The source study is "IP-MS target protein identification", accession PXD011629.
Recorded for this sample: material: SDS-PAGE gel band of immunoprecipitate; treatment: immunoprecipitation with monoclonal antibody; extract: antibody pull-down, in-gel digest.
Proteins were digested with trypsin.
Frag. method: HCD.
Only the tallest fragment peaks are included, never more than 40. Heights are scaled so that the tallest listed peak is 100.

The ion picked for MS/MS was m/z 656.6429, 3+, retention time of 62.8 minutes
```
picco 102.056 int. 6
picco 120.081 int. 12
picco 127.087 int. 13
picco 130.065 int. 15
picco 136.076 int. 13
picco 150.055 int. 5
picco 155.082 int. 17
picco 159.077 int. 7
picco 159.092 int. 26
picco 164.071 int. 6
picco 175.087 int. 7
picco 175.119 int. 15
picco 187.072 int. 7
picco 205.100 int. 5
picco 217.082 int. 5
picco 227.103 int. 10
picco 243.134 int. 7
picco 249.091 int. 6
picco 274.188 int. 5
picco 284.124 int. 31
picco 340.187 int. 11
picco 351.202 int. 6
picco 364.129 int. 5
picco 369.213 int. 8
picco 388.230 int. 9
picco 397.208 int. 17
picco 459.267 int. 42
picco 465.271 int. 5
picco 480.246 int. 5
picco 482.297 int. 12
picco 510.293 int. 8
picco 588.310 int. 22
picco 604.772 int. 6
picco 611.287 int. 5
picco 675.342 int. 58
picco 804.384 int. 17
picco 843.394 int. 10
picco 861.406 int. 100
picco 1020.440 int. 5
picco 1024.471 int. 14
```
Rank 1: GPELLTMWYGESESNVR
Match probability: 0.90
Modifications: none
Formula: C86H130N22O29S
Precursor error: -1.3 ppm
Bonds covered: 7 of 16
Measured neutral mass: 1966.907 Da
Order taken from the database: G1-P2, T6-S14
Labelled peaks: y1 175.119, y2 274.188, y3 388.230, b2 155.082, b3 284.124, b4 397.208, b5 510.293, y10-H2O 2+ 604.772, a2 127.087, a4 369.213, a5 482.297, int. PEL 340.187, int. LLTM 459.267, imm(E) 102.056, imm(Y) 136.076, imm(W) 159.092